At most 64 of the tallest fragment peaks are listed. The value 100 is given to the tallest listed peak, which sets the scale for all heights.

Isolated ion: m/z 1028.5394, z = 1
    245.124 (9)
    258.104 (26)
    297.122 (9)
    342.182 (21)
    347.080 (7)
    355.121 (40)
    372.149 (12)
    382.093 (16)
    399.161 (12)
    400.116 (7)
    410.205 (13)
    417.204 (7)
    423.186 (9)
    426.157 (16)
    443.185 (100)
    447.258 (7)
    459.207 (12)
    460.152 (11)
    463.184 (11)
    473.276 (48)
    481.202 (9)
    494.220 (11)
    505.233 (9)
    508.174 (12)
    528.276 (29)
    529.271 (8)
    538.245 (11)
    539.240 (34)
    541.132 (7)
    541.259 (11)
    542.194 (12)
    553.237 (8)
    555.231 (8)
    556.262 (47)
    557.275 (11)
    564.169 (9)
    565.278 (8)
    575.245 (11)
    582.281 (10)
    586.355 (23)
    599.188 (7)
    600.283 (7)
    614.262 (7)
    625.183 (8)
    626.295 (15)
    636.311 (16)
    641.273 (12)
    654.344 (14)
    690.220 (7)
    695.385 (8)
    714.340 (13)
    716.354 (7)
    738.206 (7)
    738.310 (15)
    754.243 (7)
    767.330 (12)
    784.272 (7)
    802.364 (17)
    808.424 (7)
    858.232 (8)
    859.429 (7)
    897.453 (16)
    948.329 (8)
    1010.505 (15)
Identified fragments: 473.276 y4 | 586.355 y5 | 258.104 b2 | 372.149 b3 | 443.185 b4 | 556.262 b5 | 897.453 b8 | 426.157 b4-NH3 | 538.245 b5-H2O | 539.240 b5-NH3 | 636.311 b6-NH3 | 528.276 a5 | 1010.505 p-H2O | 342.182 PLM internal | 529.271 a5 isotope | 557.275 b5 isotope
Top hit: QENALPLML
Assignment confidence: 99%
PTMs: none
Monoisotopic mass: 1027.5372 Da
Mass error: -5.0 ppm
Matched intensity: 47%
Cleavages seen: 5 of 8
Organism: Homo sapiens
Stretches of unproven order: Q1-E2, P6-M8

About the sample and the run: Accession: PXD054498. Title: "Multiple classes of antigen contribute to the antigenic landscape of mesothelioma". The sample was taken from Homo sapiens. Recorded for this sample: material: pleural effusion cells; clinical group: epithelioid malignant pleural mesothelioma; extract: HLA class I peptides (W6/32 immunoprecipitation). Sample preparation did not include digestion with a protease. Acquisition instrument: Bruker Daltonics timsTOF series.